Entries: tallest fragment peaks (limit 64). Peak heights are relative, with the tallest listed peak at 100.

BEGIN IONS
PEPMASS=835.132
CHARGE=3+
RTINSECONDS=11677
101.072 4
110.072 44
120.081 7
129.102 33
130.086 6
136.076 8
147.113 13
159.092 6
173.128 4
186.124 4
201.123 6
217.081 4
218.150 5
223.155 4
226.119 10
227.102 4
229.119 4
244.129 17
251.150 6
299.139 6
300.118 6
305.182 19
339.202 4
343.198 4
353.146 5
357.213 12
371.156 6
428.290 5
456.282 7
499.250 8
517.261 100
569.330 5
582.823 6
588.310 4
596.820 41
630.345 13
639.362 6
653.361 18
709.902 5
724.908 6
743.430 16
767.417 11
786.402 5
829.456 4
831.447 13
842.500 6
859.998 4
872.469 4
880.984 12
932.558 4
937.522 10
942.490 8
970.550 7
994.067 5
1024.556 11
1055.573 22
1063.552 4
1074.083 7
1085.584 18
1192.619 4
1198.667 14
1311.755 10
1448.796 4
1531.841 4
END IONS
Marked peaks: {"101.072": "Imm-Q", "110.072": "Imm-H", "129.102": "y1-H2O", "130.086": "y1-NH3", "147.113": "y1", "201.123": "y2-NH3", "218.150": "y2", "223.155": "int IH-CO", "226.119": "b2-H2O", "227.102": "b2-NH3", "229.119": "int DI", "244.129": "b2", "251.150": "int IH", "300.118": "int PDS", "305.182": "y3", "339.202": "b3-H2O", "357.213": "b3", "371.156": "int PDSA", "456.282": "b4", "499.250": "y5-H2O", "517.261": "y5", "588.310": "b11-NH3++", "596.820": "b11++", "630.345": "y6", "653.361": "b12++", "709.902": "b13++", "724.908": "y13++", "743.430": "y7", "767.417": "b14++", "786.402": "b7", "829.456": "precursor-NH3+++", "831.447": "b15++", "842.500": "y8", "872.469": "b16-NH3++", "880.984": "b16++", "937.522": "b17++", "942.490": "b9", "970.550": "y9", "994.067": "b18++", "1024.556": "y19++", "1055.573": "b10", "1074.083": "y20++", "1085.584": "y10", "1198.667": "y11", "1311.755": "y12"}
Candidate: KDIVTNN(+0.98)GVIHLIDQVLIPDSAK
How sure: 85%
Other candidates: KDIVTN(+0.98)NGVIHLIDQVLIPDSAK (prob. 10%)
The fragments leave the site open.
PTMs: deamidation on N7
Molecular formula: C111H187N29O36
Calculated monoisotopic mass: 2502.3694 Da
Backbone bonds with an ion: 17 of 22
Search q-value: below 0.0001
Neutral mass: 2502.374 Da

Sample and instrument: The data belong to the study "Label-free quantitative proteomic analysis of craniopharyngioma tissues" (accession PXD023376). Taxonomy: Homo sapiens. Sample conditions: material: tumor tissue; clinical group: adamantinomatous craniopharyngioma. Proteins were proteolysed with trypsin. Acquisition: HCD on Q Exactive Plus.